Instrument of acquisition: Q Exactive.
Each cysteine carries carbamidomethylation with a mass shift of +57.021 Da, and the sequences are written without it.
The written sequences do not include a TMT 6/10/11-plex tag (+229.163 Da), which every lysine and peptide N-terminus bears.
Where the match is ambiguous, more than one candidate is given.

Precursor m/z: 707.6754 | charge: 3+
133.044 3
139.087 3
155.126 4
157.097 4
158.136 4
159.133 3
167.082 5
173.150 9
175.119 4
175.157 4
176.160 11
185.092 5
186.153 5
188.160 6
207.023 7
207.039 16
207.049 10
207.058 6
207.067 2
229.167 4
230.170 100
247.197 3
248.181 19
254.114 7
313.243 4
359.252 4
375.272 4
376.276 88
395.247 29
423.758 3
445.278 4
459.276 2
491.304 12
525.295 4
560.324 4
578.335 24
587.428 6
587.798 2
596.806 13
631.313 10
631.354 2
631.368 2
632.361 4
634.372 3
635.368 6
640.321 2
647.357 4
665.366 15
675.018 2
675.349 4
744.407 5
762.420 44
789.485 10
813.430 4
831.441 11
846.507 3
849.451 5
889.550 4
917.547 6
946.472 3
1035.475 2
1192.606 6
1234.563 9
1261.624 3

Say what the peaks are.
ion	m/z
whole tag	230.170
y1+	376.276
y5+	762.420
b3++	395.247
y3+	578.335
y4+	665.366
b7++	596.806
y2+	491.304
y6-H3PO4+	831.441
b8-H3PO4++	631.313
b3+	789.485
y10-H3PO4+	1234.563
b7+	1192.606
b5+	917.547
b1+	587.428
y5-H2O+	744.407
int(PS-H2O)	167.082
int(PS)	185.092
int(PS-CO)	157.097
parent-H3PO4+++ M+1	675.349
y3-H2O+	560.324
y4-H2O+	647.357
a5+	889.550
y1-NH3+	359.252
y7-H3PO4+	946.472
b4++	423.758
immonium C(cam)	133.044
b4+	846.507
b8-H3PO4+	1261.624
b7-H2O++	587.798
parent-H3PO4+++	675.018
b5++	459.276

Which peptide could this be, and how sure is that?
KSDGACDS[Phospho]PSSDK (confident)

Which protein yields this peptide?
Tyrosine-protein kinase BAZ1B (BAZ1B, Q9UIG0), residues 151 to 163.